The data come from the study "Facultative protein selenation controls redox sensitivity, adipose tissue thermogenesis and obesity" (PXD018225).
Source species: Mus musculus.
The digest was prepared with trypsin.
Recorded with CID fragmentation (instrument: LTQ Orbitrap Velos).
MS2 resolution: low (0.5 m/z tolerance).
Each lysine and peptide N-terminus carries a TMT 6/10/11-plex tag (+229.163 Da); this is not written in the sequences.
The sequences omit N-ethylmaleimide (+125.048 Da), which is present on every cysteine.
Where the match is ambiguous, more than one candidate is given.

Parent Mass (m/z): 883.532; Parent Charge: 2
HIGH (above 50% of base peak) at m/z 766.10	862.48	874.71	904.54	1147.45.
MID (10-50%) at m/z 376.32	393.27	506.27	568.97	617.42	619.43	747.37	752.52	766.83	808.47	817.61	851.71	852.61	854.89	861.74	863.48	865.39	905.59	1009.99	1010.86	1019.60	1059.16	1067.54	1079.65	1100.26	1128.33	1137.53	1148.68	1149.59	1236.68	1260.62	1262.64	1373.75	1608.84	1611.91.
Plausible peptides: {"YLIQDSSILQK": "almost certain"}
Chemical formula: C75[13C]8H138N16[15N]2O23; Calculated mass: 1765.0391 Da; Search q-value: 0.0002; Species: Mus musculus; Measured neutral mass: 1765.049 Da
Ions assigned: 376.32 -> y1, 393.27 -> b1, 506.27 -> b2, 617.42 -> y3, 619.43 -> b3, 747.37 -> b4, 817.61 -> y5, 862.48 -> b5, 863.48 -> b5+i, 874.71 -> precursor-H2O²⁺, 904.54 -> y6, 905.59 -> y6+i, 1019.60 -> y7, 1147.45 -> y8, 1149.59 -> b8, 1260.62 -> y9, 1262.64 -> b9, 1373.75 -> y10